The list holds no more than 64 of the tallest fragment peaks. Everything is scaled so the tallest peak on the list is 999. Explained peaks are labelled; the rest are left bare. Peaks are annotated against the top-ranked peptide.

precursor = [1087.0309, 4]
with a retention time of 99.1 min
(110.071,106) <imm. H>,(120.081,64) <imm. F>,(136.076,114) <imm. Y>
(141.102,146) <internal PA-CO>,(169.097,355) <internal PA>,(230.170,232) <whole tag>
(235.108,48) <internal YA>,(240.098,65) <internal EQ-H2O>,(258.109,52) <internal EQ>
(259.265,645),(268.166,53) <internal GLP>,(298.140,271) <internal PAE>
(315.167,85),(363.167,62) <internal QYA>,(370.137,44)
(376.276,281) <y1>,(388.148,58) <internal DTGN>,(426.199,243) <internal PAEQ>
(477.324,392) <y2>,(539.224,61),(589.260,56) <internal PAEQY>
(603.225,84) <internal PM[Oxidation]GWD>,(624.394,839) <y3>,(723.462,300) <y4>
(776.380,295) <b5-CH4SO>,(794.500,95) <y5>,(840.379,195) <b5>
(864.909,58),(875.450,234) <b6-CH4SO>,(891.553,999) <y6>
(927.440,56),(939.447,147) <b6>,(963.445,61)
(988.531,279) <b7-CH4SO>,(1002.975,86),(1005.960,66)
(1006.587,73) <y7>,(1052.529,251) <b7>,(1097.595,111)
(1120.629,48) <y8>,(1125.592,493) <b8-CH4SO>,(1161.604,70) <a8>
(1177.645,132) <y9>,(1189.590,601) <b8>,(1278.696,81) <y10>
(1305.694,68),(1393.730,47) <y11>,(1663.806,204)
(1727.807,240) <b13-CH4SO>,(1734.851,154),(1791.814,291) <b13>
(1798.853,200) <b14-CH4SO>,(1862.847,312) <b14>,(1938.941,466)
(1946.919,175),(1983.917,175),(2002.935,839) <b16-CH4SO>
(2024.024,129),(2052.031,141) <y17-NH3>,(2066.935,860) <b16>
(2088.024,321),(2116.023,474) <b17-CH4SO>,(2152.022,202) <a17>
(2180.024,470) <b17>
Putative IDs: {"[TMT6plex]-M[Oxidation]QGYDVLHPM[Oxidation]GWDAFGLPAEQYALDTGNDPAVFTK[TMT6plex]": "99%"}
Mods: a TMT 6/10/11-plex tag on the N-terminus, oxidation on M1, oxidation on M10 and a TMT 6/10/11-plex tag on K35
Theoretical neutral mass: 4344.0913 Da
Intensity explained: 80%
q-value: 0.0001
Taxon: Bacillus subtilis
Observed mass: 4344.094 Da

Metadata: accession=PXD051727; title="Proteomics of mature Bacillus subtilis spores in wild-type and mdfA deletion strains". Sample species: Bacillus subtilis PY79. Recorded for this sample: strain: PY79; material: mature spores; extract: high pH reversed-phase peptide fraction; fraction: 4. Digest: trypsin. Instrument: Orbitrap Fusion.